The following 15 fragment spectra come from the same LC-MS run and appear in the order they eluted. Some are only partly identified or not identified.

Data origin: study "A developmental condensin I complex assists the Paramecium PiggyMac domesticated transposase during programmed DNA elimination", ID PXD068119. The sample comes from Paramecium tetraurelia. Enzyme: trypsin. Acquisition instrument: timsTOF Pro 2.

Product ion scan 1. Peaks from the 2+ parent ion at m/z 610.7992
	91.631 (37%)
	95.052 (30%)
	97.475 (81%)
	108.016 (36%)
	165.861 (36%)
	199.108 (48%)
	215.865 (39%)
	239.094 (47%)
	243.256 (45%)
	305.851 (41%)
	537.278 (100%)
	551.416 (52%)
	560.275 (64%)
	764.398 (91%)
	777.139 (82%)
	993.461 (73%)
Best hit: TPEEQVAYQR
Match probability: 0.90
Peak annotations: y4 (537.278) | y6 (764.398) | y9++ (560.275) | b2 (199.108)

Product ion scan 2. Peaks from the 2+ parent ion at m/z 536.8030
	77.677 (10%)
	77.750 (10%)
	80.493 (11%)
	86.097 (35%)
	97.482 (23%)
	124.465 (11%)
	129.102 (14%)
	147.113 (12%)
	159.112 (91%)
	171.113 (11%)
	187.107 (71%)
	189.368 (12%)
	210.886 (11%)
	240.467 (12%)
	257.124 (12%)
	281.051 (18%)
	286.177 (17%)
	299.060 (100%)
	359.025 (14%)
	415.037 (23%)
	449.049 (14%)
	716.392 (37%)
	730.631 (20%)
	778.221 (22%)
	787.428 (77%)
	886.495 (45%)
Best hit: SVVAANAAIEK
Match probability: 0.90
Peak annotations: y1 (147.113) | y7 (716.392) | y8 (787.428) | y9 (886.495) | b2 (187.107) | b3 (286.177) | y1-H2O (129.102) | a2 (159.112) | VA internal (171.113) | AAN internal (257.124) | imm(L/I) (86.097)

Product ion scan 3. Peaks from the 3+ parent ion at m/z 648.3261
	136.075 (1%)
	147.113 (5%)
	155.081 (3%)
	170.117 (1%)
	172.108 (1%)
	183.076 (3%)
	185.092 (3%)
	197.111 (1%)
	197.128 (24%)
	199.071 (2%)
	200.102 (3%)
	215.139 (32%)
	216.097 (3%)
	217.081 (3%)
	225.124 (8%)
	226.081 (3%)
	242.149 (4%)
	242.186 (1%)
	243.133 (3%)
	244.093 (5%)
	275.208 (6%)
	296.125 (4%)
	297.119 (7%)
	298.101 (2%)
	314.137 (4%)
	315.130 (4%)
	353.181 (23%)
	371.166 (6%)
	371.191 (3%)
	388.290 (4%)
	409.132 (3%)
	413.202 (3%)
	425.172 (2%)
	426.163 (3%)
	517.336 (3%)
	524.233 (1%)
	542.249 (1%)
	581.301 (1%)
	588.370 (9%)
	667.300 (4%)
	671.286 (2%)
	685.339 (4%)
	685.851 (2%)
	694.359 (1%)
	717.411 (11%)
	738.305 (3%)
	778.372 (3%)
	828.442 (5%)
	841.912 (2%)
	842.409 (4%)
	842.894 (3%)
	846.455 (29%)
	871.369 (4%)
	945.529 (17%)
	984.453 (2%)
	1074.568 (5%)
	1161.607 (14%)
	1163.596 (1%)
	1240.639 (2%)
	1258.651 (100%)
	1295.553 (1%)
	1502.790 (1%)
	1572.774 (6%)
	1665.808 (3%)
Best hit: EIQANEPSEVEEAEIKK
Match probability: 0.99
Peak annotations: y1 (147.113) | y2 (275.208) | y3 (388.290) | y4 (517.336) | y5 (588.370) | y6 (717.411) | y7 (846.455) | y8 (945.529) | y9 (1074.568) | y10 (1161.607) | y10++ (581.301) | y11 (1258.651) | y12++ (694.359) | y14 (1572.774) | b2 (243.133) | b3 (371.191) | y7-H2O (828.442) | y11-H2O (1240.639) | y12-H2O++ (685.339) | y14-NH3++ (778.372) | y15-H2O++ (841.912) | y15-NH3++ (842.409) | b2-H2O (225.124) | b3-H2O (353.181) | b6-H2O (667.300) | a2 (215.139) | QA-CO internal (172.108) | PS internal (185.092) | SE-H2O internal (199.071) | QA internal (200.102) | NE-CO internal (216.097) | SE internal (217.081) | NE-H2O internal (226.081) | IQ internal (242.149) | IK internal (242.186) | NE internal (244.093) | EPS-H2O internal (296.125) | ANE-H2O internal (297.119) | EPS internal (314.137) | ANE internal (315.130) | PSEV internal (413.202) | PSEVE internal (542.249) | PSEVEE internal (671.286)

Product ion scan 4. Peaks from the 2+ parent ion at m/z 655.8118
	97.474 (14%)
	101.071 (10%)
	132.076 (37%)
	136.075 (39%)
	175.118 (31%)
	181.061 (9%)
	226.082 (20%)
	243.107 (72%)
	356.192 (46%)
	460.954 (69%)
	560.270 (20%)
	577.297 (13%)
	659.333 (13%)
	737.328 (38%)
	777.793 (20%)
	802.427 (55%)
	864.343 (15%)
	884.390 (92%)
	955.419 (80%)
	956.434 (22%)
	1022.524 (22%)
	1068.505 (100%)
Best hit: NQLAFC[Carbamidomethyl]STVDR
Match probability: 0.99
Peak annotations: y1 (175.118) | y5 (577.297) | y6 (737.328) | y7 (884.390) | y8 (955.419) | y9 (1068.505) | b2 (243.107) | b3 (356.192) | y5-NH3 (560.270) | b2-NH3 (226.082) | imm(Q) (101.071)

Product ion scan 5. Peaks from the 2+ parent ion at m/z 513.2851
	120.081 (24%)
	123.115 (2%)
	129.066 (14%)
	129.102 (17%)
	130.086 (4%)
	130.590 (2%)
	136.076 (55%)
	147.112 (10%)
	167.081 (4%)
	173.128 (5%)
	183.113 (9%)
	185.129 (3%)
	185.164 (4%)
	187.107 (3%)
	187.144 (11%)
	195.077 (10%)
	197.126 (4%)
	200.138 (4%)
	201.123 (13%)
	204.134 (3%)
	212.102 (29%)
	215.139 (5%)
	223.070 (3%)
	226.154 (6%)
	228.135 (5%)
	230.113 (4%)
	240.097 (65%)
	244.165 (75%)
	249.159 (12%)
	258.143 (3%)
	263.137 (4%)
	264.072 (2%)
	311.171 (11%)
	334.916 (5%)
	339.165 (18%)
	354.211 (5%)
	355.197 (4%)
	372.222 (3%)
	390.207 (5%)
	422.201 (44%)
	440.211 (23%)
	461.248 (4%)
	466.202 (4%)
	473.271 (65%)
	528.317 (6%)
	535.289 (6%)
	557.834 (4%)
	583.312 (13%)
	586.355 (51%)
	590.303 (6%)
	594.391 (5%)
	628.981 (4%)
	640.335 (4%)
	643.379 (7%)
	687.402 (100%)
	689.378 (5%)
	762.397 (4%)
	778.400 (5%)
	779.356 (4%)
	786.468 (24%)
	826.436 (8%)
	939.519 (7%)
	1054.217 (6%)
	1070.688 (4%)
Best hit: [Gln->pyro-Glu]-QQVTITQPK
Match probability: 0.99
Peak annotations: y1 (147.112) | y2 (244.165) | y3 (372.222) | y4 (473.271) | y5 (586.355) | y6 (687.402) | y7 (786.468) | b2 (240.097) | b3 (339.165) | b4 (440.211) | y1-H2O (129.102) | y1-NH3 (130.086) | y2-H2O (226.154) | y3-H2O (354.211) | y3-NH3 (355.197) | y4-H2O++ (228.135) | b2-NH3 (223.070) | b4-H2O (422.201) | b5-H2O (535.289) | a2 (212.102) | a3 (311.171) | VT-CO internal (173.128) | VT-H2O internal (183.113) | TI-CO internal (187.144) | TI-H2O internal (197.126) | VT internal (201.123) | TI internal (215.139) | TQ internal (230.113)

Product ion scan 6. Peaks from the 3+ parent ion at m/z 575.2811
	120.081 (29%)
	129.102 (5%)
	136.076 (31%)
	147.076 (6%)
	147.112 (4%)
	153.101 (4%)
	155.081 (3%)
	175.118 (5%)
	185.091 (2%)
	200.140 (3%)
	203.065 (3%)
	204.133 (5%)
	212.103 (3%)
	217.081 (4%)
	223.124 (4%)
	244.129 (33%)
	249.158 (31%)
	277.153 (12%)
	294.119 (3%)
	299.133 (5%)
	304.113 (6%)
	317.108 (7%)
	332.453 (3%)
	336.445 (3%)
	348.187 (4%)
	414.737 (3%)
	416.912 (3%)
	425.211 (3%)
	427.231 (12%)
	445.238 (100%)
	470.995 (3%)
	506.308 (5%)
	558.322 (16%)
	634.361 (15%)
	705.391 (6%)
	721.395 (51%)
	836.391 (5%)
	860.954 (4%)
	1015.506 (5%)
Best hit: IYSESPNNNFLPGSGK
Match probability: 0.90
Peak annotations: y1 (147.112) | y2 (204.133) | y4 (348.187) | y5 (445.238) | y5++ (223.124) | y6 (558.322) | y7 (705.391) | b2 (277.153) | y1-H2O (129.102) | y5-H2O (427.231) | a2 (249.158) | PG internal (155.081) | SP internal (185.091) | PN internal (212.103) | SE internal (217.081) | SPN internal (299.133) | SES internal (304.113) | imm(F) (120.081) | imm(Y) (136.076)

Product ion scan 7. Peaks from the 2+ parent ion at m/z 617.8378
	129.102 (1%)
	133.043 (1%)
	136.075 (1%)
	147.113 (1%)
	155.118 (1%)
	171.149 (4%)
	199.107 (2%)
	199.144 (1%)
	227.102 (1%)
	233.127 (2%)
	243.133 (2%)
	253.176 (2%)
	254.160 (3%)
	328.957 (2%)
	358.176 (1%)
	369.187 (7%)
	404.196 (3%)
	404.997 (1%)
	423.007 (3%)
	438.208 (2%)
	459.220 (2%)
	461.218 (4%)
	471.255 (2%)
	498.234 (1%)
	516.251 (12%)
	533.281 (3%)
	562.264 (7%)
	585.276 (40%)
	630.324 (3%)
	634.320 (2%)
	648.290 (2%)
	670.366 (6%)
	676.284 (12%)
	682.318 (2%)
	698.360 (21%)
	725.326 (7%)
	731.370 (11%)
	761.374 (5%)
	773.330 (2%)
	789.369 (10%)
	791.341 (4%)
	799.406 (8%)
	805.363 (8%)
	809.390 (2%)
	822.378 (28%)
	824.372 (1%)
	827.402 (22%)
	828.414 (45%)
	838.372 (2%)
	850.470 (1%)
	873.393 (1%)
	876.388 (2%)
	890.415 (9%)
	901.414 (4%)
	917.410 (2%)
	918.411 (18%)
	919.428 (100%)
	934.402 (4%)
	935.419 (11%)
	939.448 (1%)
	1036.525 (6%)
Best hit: VVGEYANILEK
Match probability: 0.90
Peak annotations: y1 (147.113) | y7 (850.470) | y9 (1036.525) | b2 (199.144) | y1-H2O (129.102) | y6-NH3 (670.366) | b8-H2O (828.414) | a2 (171.149) | imm(Y) (136.075)

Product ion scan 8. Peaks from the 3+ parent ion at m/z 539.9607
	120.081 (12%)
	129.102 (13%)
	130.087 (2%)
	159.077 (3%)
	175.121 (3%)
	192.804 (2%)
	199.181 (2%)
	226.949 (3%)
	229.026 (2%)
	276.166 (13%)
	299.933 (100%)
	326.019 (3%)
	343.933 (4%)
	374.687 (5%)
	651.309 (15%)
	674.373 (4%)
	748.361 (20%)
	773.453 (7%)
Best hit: LKVFEGVPPPYDTR
Match probability: 0.90
Peak annotations: y1 (175.121) | y2 (276.166) | y5 (651.309) | y6 (748.361) | y6++ (374.687) | b7 (773.453) | imm(F) (120.081)

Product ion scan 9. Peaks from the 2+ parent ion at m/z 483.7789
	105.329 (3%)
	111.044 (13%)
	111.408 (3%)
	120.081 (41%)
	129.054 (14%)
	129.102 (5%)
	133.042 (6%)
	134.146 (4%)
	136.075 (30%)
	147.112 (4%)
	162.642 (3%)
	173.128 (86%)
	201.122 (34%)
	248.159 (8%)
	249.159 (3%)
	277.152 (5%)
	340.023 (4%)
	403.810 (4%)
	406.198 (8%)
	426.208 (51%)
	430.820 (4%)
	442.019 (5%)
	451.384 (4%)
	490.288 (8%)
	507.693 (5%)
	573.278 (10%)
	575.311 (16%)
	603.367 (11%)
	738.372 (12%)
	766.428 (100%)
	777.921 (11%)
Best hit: SLYLELTK
Match probability: 0.98
Peak annotations: y1 (147.112) | y2 (248.159) | y4 (490.288) | y5 (603.367) | y6 (766.428) | b2 (201.122) | y1-H2O (129.102) | a2 (173.128) | LY-CO internal (249.159) | LY internal (277.152) | YLE internal (406.198) | imm(Y) (136.075)

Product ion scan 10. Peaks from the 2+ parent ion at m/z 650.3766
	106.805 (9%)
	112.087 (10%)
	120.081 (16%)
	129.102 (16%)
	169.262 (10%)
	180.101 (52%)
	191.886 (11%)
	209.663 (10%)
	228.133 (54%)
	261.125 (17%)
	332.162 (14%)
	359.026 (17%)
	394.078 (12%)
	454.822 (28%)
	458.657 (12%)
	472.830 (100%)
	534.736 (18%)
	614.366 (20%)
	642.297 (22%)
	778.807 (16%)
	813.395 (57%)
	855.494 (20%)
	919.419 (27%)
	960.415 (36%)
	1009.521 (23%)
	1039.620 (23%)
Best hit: IM[Oxidation]ALLQPGVSVR
Match probability: 0.90
Peak annotations: y8 (855.494) | y10 (1039.620) | b2 (261.125) | b3 (332.162) | imm(R-NH3) (112.087)

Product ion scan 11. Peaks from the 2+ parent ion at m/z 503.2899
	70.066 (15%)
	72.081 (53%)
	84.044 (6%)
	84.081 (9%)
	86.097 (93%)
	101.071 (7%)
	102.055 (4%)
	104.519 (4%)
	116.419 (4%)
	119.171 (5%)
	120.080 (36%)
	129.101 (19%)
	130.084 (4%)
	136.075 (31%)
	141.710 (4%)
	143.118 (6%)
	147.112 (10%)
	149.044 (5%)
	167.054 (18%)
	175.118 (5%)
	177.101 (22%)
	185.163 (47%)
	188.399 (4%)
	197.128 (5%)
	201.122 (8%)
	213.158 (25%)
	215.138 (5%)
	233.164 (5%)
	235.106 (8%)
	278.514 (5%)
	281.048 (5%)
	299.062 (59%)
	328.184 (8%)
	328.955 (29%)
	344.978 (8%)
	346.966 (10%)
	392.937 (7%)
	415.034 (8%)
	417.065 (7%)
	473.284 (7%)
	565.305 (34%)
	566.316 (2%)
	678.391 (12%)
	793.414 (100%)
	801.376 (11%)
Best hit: VLDIYNIR
Match probability: 0.90
Peak annotations: y1 (175.118) | y4 (565.305) | y5 (678.391) | y6 (793.414) | b2 (213.158) | b3 (328.184) | a2 (185.163) | imm(V) (72.081) | imm(L/I) (86.097) | imm(Y) (136.075)

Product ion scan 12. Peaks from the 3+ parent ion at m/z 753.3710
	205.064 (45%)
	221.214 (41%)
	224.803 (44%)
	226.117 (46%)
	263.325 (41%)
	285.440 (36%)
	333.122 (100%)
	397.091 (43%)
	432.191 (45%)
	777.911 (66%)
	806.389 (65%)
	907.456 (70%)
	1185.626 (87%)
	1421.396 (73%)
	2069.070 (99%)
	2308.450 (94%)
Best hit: M[Oxidation]GQVVEADNLGEEYKGYVLK
Match probability: 0.60
Peak annotations: y10 (1185.626) | b2 (205.064) | b3 (333.122) | b4 (432.191)

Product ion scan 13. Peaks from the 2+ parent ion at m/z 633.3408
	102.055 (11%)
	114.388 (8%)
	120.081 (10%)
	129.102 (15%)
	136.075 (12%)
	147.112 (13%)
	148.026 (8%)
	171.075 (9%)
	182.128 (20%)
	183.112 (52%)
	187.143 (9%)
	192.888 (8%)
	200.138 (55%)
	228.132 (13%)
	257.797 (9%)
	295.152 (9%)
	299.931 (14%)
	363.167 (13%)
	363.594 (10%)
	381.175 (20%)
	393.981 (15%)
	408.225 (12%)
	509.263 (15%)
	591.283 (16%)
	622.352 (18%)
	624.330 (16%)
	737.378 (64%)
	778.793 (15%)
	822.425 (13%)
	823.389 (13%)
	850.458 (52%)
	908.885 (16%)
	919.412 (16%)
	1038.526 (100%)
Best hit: QVSTLDLTNFK
Match probability: 0.99
Peak annotations: y1 (147.112) | y3 (408.225) | y4 (509.263) | y5 (622.352) | y6 (737.378) | y7 (850.458) | y9 (1038.526) | b2 (228.132) | y1-H2O (129.102) | a2 (200.138) | p-H2O++ (624.330) | imm(F) (120.081)

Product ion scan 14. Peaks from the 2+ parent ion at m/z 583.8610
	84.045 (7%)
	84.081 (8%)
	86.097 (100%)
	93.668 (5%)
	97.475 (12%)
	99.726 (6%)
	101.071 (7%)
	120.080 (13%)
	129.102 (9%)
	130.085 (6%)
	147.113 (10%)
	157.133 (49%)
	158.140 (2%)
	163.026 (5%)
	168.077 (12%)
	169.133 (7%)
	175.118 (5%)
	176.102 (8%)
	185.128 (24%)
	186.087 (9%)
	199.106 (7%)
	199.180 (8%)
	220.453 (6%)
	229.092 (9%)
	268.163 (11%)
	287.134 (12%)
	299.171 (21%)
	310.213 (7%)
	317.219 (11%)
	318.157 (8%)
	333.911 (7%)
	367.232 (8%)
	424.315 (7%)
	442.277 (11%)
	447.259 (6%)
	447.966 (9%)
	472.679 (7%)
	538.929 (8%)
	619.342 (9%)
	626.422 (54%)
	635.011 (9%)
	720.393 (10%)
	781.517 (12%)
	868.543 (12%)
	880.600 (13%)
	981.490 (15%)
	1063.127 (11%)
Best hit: QGILEPVIAVK
Match probability: 0.98
Peak annotations: y1 (147.113) | y3 (317.219) | y6 (626.422) | y8 (868.543) | b2 (186.087) | b3 (299.171) | y1-H2O (129.102) | y1-NH3 (130.085) | b2-H2O (168.077) | b7-NH3 (720.393) | a1 (101.071) | IA-CO internal (157.133) | IA internal (185.128) | PVI internal (310.213) | imm(E-H2O) (84.045) | imm(K-NH3) (84.081) | imm(L/I) (86.097)

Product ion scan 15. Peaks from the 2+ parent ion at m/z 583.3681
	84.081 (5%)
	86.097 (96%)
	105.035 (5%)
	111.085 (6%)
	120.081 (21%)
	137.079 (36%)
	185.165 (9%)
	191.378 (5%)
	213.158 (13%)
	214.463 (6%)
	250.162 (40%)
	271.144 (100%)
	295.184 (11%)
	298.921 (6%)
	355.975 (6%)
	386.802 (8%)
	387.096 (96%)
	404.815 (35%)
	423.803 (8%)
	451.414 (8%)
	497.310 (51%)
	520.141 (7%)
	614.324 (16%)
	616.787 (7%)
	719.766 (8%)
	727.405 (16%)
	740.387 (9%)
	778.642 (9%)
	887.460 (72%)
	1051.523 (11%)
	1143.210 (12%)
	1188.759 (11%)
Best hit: IVIILPDNIR
Match probability: 0.90
Peak annotations: y5 (614.324) | y6 (727.405) | b2 (213.158) | a2 (185.165) | imm(L/I) (86.097)